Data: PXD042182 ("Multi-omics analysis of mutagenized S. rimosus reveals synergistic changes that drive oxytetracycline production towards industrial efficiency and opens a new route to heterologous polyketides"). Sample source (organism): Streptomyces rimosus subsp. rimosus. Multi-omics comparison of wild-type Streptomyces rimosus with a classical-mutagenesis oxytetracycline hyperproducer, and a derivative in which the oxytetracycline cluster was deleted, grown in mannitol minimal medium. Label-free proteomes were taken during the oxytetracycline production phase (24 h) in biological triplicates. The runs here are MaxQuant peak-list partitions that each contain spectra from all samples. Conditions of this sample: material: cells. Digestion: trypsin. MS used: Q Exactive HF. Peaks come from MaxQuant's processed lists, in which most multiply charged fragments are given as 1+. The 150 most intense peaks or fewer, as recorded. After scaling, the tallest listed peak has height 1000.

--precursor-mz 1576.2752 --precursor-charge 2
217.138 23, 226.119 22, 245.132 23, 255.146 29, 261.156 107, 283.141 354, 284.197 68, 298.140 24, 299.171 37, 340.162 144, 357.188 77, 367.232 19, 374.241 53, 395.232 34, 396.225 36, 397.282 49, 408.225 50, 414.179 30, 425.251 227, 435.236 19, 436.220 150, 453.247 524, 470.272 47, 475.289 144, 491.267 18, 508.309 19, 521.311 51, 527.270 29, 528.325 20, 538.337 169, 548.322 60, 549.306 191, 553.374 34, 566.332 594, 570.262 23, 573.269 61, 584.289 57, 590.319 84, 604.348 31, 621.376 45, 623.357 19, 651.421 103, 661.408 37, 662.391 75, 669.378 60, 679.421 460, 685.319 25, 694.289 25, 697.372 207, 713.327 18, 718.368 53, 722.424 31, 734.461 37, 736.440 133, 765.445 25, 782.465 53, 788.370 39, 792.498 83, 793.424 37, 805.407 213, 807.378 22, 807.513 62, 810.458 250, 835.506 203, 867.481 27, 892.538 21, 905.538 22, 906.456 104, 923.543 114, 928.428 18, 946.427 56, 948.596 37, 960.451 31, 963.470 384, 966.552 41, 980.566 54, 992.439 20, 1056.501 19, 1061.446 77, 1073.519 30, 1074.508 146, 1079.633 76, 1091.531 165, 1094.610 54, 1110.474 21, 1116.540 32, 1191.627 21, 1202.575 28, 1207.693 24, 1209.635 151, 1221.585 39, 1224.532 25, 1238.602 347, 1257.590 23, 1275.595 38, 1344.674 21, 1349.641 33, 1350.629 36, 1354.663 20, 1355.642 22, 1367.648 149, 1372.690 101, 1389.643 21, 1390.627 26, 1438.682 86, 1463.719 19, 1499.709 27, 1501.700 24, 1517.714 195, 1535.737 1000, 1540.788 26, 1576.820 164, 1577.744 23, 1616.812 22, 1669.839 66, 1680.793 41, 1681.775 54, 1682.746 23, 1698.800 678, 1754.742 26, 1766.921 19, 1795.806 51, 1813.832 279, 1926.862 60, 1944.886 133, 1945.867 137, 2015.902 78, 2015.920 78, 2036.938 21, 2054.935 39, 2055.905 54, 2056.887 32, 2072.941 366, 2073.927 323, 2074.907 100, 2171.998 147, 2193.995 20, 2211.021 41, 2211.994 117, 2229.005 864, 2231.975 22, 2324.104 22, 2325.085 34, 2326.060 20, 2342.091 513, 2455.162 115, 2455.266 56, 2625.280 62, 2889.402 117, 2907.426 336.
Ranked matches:
#1 LMPGQGLIIGVGAMDYPAEFQGTSQDTLNK (99%)
PTMs: none
Molecular formula: C138H219N35O45S2
Calculated mass: 3150.5366 Da
Precursor mass error: -0.2 ppm
Intensity explained: 70%
Bond coverage: 25 of 29
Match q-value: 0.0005
Source protein: Multifunctional 2-oxoglutarate metabolism enzyme (kgd, A0ABY3YYC2)
Neutral mass: 3150.536 Da
Order taken from the database: L1-M2, P3-Q5, N29-K30
Identified fragments: y2 at 261.156, y3 at 374.241, y4 at 475.289, y5 at 590.319, y6 at 718.368, y7 at 805.407, y8 at 906.456, y9 at 963.470, y10 at 1091.531, y11 at 1238.602, y12 at 1367.648, y13 at 1438.682, y14 at 1535.737, y15 at 1698.800, y16 at 1813.832, y17 at 1944.886, y18 at 2015.902, y19 at 2072.941, y20 at 2171.998, y21 at 2229.005, y22 at 2342.091, y23 at 2455.162, y25 at 2625.280, y28 at 2907.426, b2 at 245.132, b5 at 527.270, b6 at 584.289, b7 at 697.372, b8 at 810.458, b9 at 923.543, b10 at 980.566, b11 at 1079.633, b13 at 1207.693, b16 at 1616.812, y7-NH3 at 788.370, y10-H2O at 1073.519, y10-NH3 at 1074.508, y11-NH3 at 1221.585, y12-H2O at 1349.641, y12-NH3 at 1350.629, y14-H2O at 1517.714, y15-H2O at 1680.793, y15-NH3 at 1681.775, y16-H2O at 1795.806, y17-H2O at 1926.862, y19-H2O at 2054.935, y19-NH3 at 2055.905, y21-H2O at 2211.021, y21-NH3 at 2211.994, y22-H2O at 2324.104, y22-NH3 at 2325.085, y28-H2O at 2889.402, b8-NH3 at 793.424, b9-H2O at 905.538, b18-H2O at 1766.921, a2 at 217.138, a7 at 669.378, a8 at 782.465, int PGQ at 283.141, int GLI at 284.197, int PAE at 298.140, int QGL at 299.171, int PGQG at 340.162, int GLII at 397.282, int MPGQ at 414.179, int PGQGL at 453.247, int PGQGLI at 566.332, int PAEFQ at 573.269, y19 13C at 2073.927